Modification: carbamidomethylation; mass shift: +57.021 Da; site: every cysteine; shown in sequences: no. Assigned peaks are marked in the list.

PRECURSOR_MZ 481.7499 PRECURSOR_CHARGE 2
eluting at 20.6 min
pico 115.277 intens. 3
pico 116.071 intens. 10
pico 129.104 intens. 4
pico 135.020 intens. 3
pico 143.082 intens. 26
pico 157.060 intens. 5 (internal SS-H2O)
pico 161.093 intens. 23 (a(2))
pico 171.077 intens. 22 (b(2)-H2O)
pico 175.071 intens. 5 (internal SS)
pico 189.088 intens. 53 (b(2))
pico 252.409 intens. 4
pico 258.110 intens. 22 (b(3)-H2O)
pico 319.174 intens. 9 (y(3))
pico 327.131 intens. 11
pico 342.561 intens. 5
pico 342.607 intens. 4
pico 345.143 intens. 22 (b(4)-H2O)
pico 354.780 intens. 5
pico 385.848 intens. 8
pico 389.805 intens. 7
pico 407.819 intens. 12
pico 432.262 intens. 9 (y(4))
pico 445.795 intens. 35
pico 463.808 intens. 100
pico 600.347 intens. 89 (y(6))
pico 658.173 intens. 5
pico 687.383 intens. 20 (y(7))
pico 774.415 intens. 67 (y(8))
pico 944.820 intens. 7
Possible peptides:
  STSSPALGSR (99%)
Formula: C38H67N13O16 | Protein match: ATPase PAAT (PAAT, Q9H8K7) | Location: 174-183

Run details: The sample was sourced from Homo sapiens. Spectra were acquired by HCD fragmentation.